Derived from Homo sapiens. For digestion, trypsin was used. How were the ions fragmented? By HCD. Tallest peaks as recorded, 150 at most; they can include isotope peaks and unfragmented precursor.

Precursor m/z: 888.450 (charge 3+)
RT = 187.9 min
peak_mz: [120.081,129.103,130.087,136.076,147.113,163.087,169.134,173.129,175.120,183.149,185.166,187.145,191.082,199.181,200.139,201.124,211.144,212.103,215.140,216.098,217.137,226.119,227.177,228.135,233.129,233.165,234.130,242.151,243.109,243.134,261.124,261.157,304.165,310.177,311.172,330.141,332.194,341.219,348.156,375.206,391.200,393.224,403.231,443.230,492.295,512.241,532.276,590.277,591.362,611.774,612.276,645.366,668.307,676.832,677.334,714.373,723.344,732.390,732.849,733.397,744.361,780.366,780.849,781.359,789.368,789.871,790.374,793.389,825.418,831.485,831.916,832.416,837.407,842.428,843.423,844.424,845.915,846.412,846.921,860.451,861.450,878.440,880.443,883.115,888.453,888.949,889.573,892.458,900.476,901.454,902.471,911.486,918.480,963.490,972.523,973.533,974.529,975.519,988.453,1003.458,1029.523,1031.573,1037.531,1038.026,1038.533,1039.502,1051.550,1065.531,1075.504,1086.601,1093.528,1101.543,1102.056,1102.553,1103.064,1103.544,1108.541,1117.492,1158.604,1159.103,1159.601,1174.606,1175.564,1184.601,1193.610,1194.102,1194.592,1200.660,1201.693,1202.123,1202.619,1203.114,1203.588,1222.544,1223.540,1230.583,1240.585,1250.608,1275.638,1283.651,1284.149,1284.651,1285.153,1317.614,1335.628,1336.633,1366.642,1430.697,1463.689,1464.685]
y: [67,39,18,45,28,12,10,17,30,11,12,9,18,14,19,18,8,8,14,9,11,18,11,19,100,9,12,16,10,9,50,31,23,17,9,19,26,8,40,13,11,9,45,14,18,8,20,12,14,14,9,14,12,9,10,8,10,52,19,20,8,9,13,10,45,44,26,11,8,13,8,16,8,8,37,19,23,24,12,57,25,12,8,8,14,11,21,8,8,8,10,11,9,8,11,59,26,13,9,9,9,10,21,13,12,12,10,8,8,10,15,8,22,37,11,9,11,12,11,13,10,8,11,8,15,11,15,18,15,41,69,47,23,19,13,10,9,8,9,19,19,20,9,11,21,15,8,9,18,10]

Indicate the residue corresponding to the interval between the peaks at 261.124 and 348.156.
The match is serine (S): gap 87.032, residue mass 87.032.

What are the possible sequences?
PYSIEMSREELQNLIQSLEAANK (very high, 99%)

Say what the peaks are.
y(1) 147.113 | y(2) 261.157 | y(3) 332.194 | y(4) 403.231 | y(5) 532.276 | y(6) 645.366 | y(7) 732.390 | y(8) 860.451 | y(9) 973.533 | y(11) 1200.660 | y(18)²⁺ 1037.531 | y(19)²⁺ 1102.056 | y(20)²⁺ 1158.604 | y(21)²⁺ 1202.123 | y(22)²⁺ 1283.651 | b(2) 261.124 | b(3) 348.156 | b(5) 590.277 | b(10) 1222.544 | b(10)²⁺ 611.774 | b(11) 1335.628 | b(12) 1463.689 | b(13)²⁺ 789.368 | b(14)²⁺ 845.915 | y(1)-H2O 129.103 | y(1)-NH3 130.087 | y(7)-H2O 714.373 | y(8)-H2O 842.428 | y(8)-NH3 843.423 | y(17)-NH3²⁺ 963.490 | y(21)-NH3²⁺ 1193.610 | b(3)-H2O 330.141 | b(4)-H2O 443.230 | b(11)-H2O 1317.614 | b(12)-H2O²⁺ 723.344 | b(13)-H2O²⁺ 780.366 | b(13)-NH3²⁺ 780.849 | b(14)-NH3²⁺ 837.407 | b(22)-NH3²⁺ 1250.608 | a(2) 233.129 | prec³⁺ 888.453 | internal SI-CO 173.129 | internal LI-CO 199.181 | internal NL-CO 200.139 | internal SI 201.124 | internal IE-CO 215.140 | internal QS 216.098 | internal LI 227.177 | internal NL 228.135 | internal LQ 242.151 | internal QN 243.109 | internal IE 243.134 | internal NLI 341.219 | immonium Y 136.076 | a(2) M+1 234.130 | b(10)²⁺ M+1 612.276 | y(7) M+1 733.397 | b(13)²⁺ M+1 789.871 | b(13)²⁺ M+2 790.374 | y(8)-NH3 M+1 844.424 | b(14)²⁺ M+1 846.412 | b(14)²⁺ M+2 846.921 | y(8) M+1 861.450 | y(9) M+1 974.529 | y(18)²⁺ M+1 1038.026 | y(18)²⁺ M+2 1038.533 | y(19)²⁺ M+1 1102.553 | y(19)²⁺ M+2 1103.064 | y(20)²⁺ M+1 1159.103 | y(20)²⁺ M+2 1159.601 | y(21)-NH3²⁺ M+1 1194.102 | y(21)²⁺ M+1 1202.619 | y(21)²⁺ M+2 1203.114 | b(10) M+1 1223.540 | y(22)²⁺ M+1 1284.149 | y(22)²⁺ M+2 1284.651 | y(22)²⁺ M+3 1285.153 | b(11) M+1 1336.633 | b(12) M+1 1464.685

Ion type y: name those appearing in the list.
y1, y2, y3, y4, y5, y6, y7, y8, y9, y11, y18, y19, y20, y21 and y22.

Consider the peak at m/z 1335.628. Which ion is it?
At m/z 1335.628 the ion is b(11), which denotes the first 11 residues (PYSIEMSREEL), charge 1+.

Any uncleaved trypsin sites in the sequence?
Count: 1. Location: after R8.